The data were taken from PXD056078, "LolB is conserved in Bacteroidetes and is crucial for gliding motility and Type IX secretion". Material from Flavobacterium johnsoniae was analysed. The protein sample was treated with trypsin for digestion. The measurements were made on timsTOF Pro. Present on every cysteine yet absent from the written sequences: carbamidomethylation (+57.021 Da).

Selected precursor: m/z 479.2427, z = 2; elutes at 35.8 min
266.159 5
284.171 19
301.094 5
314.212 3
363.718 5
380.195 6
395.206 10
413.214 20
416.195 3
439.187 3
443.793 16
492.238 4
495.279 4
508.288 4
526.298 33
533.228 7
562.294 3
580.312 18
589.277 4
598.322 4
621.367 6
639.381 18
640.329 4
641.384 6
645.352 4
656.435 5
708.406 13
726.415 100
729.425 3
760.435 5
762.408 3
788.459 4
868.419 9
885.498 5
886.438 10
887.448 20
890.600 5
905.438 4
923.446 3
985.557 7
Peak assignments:
284.171,y2
413.214,y3
526.298,y4
639.381,y5
726.415,y6
886.438,y7
266.159,y2-H2O
395.206,y3-H2O
508.288,y4-H2O
621.367,y5-H2O
708.406,y6-H2O
301.094,b3-H2O
380.195,int(IEH)
Sequences that fit:
1. ACSLIEHK [0.99]
Calculated monoisotopic mass: 956.4750 Da
Mass error: -4.3 ppm
Matched intensity: 61%
Backbone bonds with an ion: 6 of 7
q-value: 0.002
From protein: Large ribosomal subunit protein bL17 (rplQ, A5FN14)
Order not shown by the fragments: H7-K8